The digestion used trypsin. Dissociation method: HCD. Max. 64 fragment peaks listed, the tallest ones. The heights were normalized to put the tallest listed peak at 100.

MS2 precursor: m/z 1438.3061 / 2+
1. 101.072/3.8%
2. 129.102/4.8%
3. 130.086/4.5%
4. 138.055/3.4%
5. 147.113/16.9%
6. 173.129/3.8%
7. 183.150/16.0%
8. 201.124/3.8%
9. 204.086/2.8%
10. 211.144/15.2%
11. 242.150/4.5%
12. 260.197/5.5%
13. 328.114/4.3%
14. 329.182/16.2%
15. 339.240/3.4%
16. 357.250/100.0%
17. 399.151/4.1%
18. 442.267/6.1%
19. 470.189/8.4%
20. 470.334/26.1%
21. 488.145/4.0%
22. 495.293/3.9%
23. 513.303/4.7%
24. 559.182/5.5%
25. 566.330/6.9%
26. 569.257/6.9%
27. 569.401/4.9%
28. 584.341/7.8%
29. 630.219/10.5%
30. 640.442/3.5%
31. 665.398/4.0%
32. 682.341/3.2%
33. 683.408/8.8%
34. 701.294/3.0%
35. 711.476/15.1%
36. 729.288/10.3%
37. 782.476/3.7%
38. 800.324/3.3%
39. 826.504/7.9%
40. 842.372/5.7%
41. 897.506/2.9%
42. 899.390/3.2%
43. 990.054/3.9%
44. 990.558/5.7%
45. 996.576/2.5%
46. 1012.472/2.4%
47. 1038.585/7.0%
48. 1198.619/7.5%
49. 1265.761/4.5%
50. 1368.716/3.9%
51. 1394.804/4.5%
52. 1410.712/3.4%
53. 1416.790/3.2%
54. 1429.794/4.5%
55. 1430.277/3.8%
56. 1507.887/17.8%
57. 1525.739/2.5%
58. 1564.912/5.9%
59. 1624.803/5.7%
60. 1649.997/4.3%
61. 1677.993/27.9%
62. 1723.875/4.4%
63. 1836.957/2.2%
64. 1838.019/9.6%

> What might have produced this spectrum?
1. TVQIAAVVDVIRELGIC[+57.0215]PDDAAVIPIK 99%

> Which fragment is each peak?
101.07 imm Q
129.10 y1-H2O
130.09 y1-NH3
147.11 y1
173.13 a2
183.15 int(IP-CO)
201.12 b2
211.14 int(IP)
242.15 int(QI)
260.20 y2
328.11 int(PDD)
329.18 b3
339.24 y3-H2O
357.25 y3
399.15 int(PDDA)
442.27 b4
470.19 int(PDDAA)
470.33 y4
488.15 int(C[+57.0215]PDD)
495.29 b5-H2O
513.30 b5
566.33 b6-H2O
569.26 int(PDDAAV)
569.40 y5
584.34 b6
640.44 y6
665.40 b7-H2O
683.41 b7
711.48 y7
782.48 b8
826.50 y8
897.51 b9
990.05 y18++
990.56 y18++ iso1
996.58 b10
1038.59 y10
1198.62 y11
1265.76 b12
1368.72 y13
1394.80 b13
1429.79 precursor-NH3++
1507.89 b14
1564.91 b15
1650.00 a16
1677.99 b16
1838.02 b17

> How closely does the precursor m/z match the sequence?
Error +3.1 ppm vs. calculated m/z 1438.3017.

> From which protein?
Prolactin-inducible protein (PIP, P12273), residues 107 to 133.